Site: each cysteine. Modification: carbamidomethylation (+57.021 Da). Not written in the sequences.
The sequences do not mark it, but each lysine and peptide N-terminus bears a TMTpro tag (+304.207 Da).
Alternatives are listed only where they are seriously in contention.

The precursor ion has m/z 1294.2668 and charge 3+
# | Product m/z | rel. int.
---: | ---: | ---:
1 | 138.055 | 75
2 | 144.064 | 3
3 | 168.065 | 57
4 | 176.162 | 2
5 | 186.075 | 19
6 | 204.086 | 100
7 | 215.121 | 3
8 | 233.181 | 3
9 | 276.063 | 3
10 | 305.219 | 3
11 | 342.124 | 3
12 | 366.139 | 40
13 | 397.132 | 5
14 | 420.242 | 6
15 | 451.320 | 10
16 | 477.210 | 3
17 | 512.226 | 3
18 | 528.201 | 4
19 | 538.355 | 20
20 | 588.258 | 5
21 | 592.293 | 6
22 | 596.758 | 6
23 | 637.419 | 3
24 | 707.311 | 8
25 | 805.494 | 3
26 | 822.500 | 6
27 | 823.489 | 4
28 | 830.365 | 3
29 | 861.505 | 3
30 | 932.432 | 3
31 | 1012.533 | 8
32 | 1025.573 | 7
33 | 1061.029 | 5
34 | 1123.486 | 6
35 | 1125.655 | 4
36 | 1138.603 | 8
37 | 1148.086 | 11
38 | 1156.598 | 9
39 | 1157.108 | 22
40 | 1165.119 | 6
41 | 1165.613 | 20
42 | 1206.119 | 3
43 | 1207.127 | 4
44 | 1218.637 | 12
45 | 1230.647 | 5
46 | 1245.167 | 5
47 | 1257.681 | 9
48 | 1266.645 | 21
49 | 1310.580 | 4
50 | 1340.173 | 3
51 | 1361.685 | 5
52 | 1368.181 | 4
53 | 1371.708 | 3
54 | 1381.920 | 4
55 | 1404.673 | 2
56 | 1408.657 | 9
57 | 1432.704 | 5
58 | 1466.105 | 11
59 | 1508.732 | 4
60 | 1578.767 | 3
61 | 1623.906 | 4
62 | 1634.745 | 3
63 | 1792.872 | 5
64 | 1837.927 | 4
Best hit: DGDDEWTSVVVANVSK plus an N-glycan near 1550 Da; its composition is open, taking the precursor as the M+2 isotope peak
Certainty: fairly high, 90%
Observed mass: 3879.779 Da
Fragment matches:
* 451.320 = y1
* 538.355 = y2
* 637.419 = y3
* 822.500 = y5
* 420.242 = b1
* 592.293 = b3
* 707.311 = b4
* 1123.486 = b7
* 1408.657 = b10
* 1578.767 = b12
* 138.055 = ox HexNAc fragment
* 144.064 = ox HexNAc fragment
* 168.065 = ox HexNAc-2H2O
* 186.075 = ox HexNAc-H2O
* 204.086 = ox HexNAc
* 366.139 = ox HexHexNAc
* 1165.119 = Y0++
* 1266.645 = Y1++
* 1368.181 = Y2++

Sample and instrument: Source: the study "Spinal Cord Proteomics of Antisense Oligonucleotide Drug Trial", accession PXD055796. This sample is of Homo sapiens origin. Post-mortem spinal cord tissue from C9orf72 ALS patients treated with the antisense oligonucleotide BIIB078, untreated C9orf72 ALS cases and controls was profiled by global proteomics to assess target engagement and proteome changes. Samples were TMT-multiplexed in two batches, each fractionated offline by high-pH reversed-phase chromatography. Conditions of this sample: run type: fraction series; material: spinal cord tissue; extract: high-pH reversed-phase peptide fraction; fraction: 60. The enzyme used for digestion was trypsin. Instrument and fragmentation method: Orbitrap Astral, HCD.